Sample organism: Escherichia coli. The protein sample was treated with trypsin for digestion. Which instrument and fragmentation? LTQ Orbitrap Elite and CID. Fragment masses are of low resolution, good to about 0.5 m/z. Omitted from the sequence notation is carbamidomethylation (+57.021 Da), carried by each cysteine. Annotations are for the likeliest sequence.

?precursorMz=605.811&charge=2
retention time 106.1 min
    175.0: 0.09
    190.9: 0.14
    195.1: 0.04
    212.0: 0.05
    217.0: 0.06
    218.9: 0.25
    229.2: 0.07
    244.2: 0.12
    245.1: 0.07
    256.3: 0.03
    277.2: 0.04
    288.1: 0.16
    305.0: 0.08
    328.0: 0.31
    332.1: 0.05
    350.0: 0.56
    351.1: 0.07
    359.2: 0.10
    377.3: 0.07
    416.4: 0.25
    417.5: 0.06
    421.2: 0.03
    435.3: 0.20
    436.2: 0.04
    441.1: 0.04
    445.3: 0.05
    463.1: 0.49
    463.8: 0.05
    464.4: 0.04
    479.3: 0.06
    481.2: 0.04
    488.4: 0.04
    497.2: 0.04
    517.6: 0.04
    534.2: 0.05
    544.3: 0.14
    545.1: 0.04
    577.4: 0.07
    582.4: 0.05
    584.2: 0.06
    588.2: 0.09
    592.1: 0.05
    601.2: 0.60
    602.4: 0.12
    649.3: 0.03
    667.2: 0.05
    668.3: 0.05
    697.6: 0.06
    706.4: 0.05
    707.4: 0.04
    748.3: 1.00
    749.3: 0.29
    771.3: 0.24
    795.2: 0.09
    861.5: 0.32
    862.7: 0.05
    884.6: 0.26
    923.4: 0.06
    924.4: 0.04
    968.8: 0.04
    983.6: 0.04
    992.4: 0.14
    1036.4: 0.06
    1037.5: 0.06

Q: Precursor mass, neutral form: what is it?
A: Taking the proton mass 1.00728 off the m/z and then multiplying by 2 gives 1209.607 Da.

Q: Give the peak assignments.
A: 175.0 [y1]; 190.9 [a2]; 218.9 [b2]; 288.1 [y2]; 332.1 [b3-H2O]; 350.0 [b3]; 351.1 [b3 isotope]; 359.2 [y3]; 416.4 [y4]; 417.5 [y4 isotope]; 463.1 [b4]; 544.3 [y5]; 545.1 [y5 isotope]; 584.2 [y6-NH3]; 592.1 [b5-H2O]; 601.2 [y6]; 602.4 [y6 isotope]; 649.3 [b6-H2O]; 667.2 [b6]; 748.3 [y7]; 749.3 [y7 isotope]; 795.2 [b7]; 861.5 [y8]; 862.7 [y8 isotope]; 923.4 [b9]; 924.4 [b9 isotope]; 992.4 [y9]; 1036.4 [b10]

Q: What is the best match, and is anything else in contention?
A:
1. SMMIFGQGAIR (prob. 99%)

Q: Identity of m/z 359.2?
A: The signal at m/z 359.2 corresponds to y3, namely the last 3 residues (AIR), charge 1+.

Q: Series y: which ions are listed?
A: y1, y2, y3, y4, y5, y6, y7, y8 and y9.